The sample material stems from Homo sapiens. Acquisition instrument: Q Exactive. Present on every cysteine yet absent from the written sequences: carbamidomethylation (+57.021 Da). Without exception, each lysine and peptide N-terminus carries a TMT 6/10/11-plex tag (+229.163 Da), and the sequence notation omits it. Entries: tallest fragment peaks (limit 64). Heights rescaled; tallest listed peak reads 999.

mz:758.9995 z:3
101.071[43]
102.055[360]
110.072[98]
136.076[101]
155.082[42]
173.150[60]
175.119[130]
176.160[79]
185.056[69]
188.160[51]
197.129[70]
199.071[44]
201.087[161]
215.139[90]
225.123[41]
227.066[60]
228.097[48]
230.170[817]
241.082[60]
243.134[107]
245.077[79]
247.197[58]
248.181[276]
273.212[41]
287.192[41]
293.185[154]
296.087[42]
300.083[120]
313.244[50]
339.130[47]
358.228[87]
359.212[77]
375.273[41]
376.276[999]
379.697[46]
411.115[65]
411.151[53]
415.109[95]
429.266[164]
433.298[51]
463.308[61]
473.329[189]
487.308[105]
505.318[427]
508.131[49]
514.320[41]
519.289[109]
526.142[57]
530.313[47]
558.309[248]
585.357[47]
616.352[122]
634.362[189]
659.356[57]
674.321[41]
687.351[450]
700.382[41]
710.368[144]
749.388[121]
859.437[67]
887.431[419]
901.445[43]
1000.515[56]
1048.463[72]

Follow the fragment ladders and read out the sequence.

The precursor sits at m/z 758.9995 with charge 3+, so the neutral mass is 2273.977 Da.

With water plus a proton (19.018) as the starting point, the y ladder from the C-terminus reads:
y1 376.276: +357.258 = K(+229.16)
y2 505.318: +129.042 = E
y3 634.362: +129.044 = E
y4 749.388: +115.026 = D
End of the y ladder to MH+: 1525.60 = a gap, left open

b ladder, read from the N-terminal end, beginning with a proton (1.007):
b1 287.192: +286.185 = G with the terminal +229.16
b2 358.228: +71.036 = A
b3 429.266: +71.038 = A
b4 558.309: +129.043 = E
b5 687.351: +129.042 = E
b7 887.431: +200.080 = a gap that may be A + E (this step gives no order)
b8 1000.515: +113.084 = L/I

Given the precursor mass, the b ion at 1000.515 and the y ion at 749.388 break bonds that are 526.09 apart: a gap, left open

Partial sequence: GAAEE[200.080]L[526.09]DEEK. Read L as L or I.

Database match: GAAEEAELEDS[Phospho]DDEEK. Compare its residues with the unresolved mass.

AE weighs 200.080, for the gap of 200.080.
EDS[Phospho]D weighs 526.095, for the gap of 526.09.
Whole peptide: calculated 2273.983 Da, measured 2273.977.

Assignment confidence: 0.99
Annotated peaks: E immonium at 102.055 | internal-AE at 201.087 | internal-EL-28 at 215.139 | internal-EL-18 at 225.123 | internal-ED-18 at 227.066 | cleaved tag at 230.170 | internal-EL at 243.134 | internal-ED at 245.077 | b1 at 287.192 | b2 at 358.228 | y1 at 376.276 | b3 at 429.266 | y2-18 at 487.308 | y2 at 505.318 | a4 at 530.313 | b4 at 558.309 | y3-18 at 616.352 | y3 at 634.362 | a5 at 659.356 | b5 at 687.351 | y4 at 749.388 | a7 at 859.437 | b7 at 887.431 | b8 at 1000.515 | y7-98 at 1048.463